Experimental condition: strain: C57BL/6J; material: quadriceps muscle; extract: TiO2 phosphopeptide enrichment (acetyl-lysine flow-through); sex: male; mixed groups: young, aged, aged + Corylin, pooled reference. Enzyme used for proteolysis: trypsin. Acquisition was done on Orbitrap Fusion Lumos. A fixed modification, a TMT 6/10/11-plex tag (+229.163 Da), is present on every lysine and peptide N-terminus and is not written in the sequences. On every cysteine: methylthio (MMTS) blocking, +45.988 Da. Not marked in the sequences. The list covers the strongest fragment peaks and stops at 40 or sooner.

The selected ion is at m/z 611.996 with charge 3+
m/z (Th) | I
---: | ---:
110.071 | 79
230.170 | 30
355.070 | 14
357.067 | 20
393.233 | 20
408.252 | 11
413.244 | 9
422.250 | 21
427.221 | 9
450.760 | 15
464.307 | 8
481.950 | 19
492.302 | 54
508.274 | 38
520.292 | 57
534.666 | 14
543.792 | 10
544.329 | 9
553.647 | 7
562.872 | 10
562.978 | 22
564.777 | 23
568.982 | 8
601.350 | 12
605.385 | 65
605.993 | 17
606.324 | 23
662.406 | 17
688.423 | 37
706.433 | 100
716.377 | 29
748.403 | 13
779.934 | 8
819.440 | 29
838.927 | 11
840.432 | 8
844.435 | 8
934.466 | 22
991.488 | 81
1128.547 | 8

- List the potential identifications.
  YVITHGDAKDQE
Certainty: 99%
Alternatives: none close

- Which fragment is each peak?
  - b4, 706.433
- y7, 991.488
- imm. H, 110.071
- b3, 605.385
- b2, 492.302
- b7++, 508.274
- b4-H2O, 688.423
- intact tag, 230.170
- y5, 819.440
- precursor-NH3+++, 606.324
- y8++, 564.777
- y6, 934.466
- b5++, 422.250
- b1, 393.233
- precursor-H2O+++, 605.993
- b6++, 450.760
- y4, 748.403
- int(KDQ), 601.350
- b8++, 543.792
- b5-H2O++, 413.244
- int(DAK), 544.329
- y8, 1128.547
- b10++, 779.934
- a2, 464.307

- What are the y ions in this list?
  y4, y5, y6, y7 and y8.

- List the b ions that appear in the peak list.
  b1, b2, b3, b4, b5, b6, b7, b8 and b10.

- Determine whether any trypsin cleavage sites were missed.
  Count: 1. Location: after K9.